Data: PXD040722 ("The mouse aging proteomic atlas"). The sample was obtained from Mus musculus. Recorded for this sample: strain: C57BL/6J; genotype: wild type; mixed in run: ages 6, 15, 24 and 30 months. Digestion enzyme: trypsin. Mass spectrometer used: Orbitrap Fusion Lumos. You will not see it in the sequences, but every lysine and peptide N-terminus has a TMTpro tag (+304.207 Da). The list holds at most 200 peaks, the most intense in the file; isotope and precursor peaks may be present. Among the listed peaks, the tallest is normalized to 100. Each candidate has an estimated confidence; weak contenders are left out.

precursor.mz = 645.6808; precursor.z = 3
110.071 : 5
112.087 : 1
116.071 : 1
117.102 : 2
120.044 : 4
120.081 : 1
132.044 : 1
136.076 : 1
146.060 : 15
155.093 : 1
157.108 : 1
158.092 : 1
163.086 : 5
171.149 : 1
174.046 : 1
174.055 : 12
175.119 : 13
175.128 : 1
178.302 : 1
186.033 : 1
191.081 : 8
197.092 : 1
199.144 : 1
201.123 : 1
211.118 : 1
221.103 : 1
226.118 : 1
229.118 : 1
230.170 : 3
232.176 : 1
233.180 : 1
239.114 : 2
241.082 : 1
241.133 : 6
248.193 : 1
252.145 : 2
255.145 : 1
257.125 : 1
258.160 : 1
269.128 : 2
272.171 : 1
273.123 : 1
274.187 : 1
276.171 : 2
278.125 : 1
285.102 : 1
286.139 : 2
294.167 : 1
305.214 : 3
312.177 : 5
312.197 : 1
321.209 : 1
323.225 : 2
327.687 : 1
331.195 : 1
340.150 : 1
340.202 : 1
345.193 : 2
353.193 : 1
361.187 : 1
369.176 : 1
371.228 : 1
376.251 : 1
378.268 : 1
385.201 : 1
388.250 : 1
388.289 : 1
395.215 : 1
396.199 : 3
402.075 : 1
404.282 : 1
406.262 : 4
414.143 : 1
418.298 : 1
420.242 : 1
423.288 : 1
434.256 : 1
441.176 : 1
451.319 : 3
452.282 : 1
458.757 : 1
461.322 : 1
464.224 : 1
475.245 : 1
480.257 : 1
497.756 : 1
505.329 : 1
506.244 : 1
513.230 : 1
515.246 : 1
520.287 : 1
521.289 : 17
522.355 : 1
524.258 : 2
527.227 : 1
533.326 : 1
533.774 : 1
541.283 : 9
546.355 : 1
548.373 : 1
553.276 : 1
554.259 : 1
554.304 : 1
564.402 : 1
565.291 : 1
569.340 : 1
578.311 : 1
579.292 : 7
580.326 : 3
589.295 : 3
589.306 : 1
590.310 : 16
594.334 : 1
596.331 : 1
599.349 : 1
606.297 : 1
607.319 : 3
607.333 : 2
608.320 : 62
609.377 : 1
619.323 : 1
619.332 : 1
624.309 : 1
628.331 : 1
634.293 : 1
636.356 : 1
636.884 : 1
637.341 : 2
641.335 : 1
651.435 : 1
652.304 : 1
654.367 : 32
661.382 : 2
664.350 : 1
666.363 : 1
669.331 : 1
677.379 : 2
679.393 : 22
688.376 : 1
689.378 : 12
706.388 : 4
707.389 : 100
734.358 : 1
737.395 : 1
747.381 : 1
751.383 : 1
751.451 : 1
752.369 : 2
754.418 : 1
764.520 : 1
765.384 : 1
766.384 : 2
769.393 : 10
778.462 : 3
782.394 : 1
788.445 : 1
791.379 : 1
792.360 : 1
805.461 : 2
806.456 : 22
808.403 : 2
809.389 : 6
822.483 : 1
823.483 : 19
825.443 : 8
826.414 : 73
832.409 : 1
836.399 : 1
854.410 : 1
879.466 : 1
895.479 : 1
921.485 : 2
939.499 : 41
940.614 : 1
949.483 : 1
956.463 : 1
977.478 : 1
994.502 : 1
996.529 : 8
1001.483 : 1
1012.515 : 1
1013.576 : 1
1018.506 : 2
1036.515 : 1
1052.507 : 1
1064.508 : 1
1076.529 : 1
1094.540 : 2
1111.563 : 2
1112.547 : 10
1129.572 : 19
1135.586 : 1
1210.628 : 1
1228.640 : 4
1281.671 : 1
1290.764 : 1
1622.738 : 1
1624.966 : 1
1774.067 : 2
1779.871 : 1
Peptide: TDSVVW(+3.99)LGDLQTHR
Conf.: 0.90
Modifications: oxidation to kynurenine on W6; Molecular formula: C78[13C]7H136N22[15N]2O27; Theoretical neutral mass: 1934.0182 Da; Precursor error: +1.2 ppm; Bonds covered: 12 of 13; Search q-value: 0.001; From protein: Antigen-presenting glycoprotein CD1d1 (Cd1d1, P11609); Precursor neutral mass: 1934.021 Da; Residues the ladder does not order: Q11-T12
Ions assigned:
* 175.119 = y1 +R
* 312.177 = y2 +H
* 541.283 = y4 +QT
* 654.367 = y5 +L
* 327.687 = y5++
* 769.393 = y6 +D
* 385.201 = y6++
* 826.414 = y7 +G
* 939.499 = y8 +L
* 1129.572 = y9 +W(+3.99)
* 565.291 = y9++
* 1228.640 = y10 +V
* 765.384 = y13++ +DSV
* 406.262 = b1 +T
* 521.289 = b2 +D
* 608.320 = b3 +S
* 707.389 = b4 +V
* 806.456 = b5 +V
* 996.529 = b6 +W(+3.99)
* 1281.671 = b9 +LGD
* 157.108 = y1-H2O
* 158.092 = y1-NH3
* 294.167 = y2-H2O
* 395.215 = y3-H2O
* 396.199 = y3-NH3
* 524.258 = y4-NH3
* 636.356 = y5-H2O
* 637.341 = y5-NH3
* 751.383 = y6-H2O
* 752.369 = y6-NH3
* 808.403 = y7-H2O
* 809.389 = y7-NH3
* 921.485 = y8-H2O
* 1111.563 = y9-H2O
* 1112.547 = y9-NH3
* 1210.628 = y10-H2O
* 590.310 = b3-H2O
* 689.378 = b4-H2O
* 788.445 = b5-H2O
* 378.268 = a1
* 580.326 = a3
* 679.393 = a4
* 778.462 = a5
* 171.149 = internal VV-CO
* 199.144 = internal VV
* 201.123 = internal DL-CO
* 211.118 = internal TH-CO
* 221.103 = internal TH-H2O
* 229.118 = internal DL
* 239.114 = internal TH
* 286.139 = internal LGD
* 361.187 = internal W(+3.99)LG
* 480.257 = internal LQTH
* 110.071 = Imm-H
* 112.087 = Imm-R-NH3
* 305.214 = whole tag